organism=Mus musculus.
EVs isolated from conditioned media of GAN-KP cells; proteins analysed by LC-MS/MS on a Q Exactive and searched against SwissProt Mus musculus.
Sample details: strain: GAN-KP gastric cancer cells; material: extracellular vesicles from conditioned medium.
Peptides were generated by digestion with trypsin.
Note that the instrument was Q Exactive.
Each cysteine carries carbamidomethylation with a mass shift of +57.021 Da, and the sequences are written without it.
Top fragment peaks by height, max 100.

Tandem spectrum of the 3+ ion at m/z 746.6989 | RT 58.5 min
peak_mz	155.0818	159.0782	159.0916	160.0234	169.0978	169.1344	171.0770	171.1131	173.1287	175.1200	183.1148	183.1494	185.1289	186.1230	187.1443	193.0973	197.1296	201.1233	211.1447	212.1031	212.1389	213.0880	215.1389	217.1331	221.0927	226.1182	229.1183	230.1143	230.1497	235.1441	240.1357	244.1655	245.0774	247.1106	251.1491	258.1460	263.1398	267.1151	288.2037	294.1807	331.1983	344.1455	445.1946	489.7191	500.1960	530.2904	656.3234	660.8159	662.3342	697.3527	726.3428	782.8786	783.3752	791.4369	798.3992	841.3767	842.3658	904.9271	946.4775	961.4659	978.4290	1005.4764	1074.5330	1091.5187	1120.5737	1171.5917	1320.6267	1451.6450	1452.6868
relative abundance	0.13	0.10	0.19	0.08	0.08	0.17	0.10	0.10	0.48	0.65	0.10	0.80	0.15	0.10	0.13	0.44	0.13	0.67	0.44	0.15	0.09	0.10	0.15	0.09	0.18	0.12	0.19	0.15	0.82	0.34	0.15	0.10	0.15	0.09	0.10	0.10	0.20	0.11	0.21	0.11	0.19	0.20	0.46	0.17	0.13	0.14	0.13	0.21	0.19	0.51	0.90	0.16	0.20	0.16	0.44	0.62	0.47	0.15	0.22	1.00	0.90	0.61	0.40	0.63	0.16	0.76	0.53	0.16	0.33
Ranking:
  TKTVEDIMTQLHDCFMIR: 99%
PTMs: only the fixed ones
Bonds covered: 12 of 17
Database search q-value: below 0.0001
Species: Mus musculus
Explained peaks: 175.1200 (y1), 212.1389 (b2-H2O), 230.1497 (b2), 288.2037 (y2), 331.1983 (b3), 344.1455 (int(VED)), 445.1946 (int(TVED)), 489.7191 (y7^2), 656.3234 (b6-H2O), 660.8159 (y10^2), 726.3428 (y5), 782.8786 (y12^2), 783.3752 (y12^2+i), 841.3767 (y6), 904.9271 (y14^2), 978.4290 (y7), 1091.5187 (y8), 1320.6267 (y10), 1451.6450 (y11)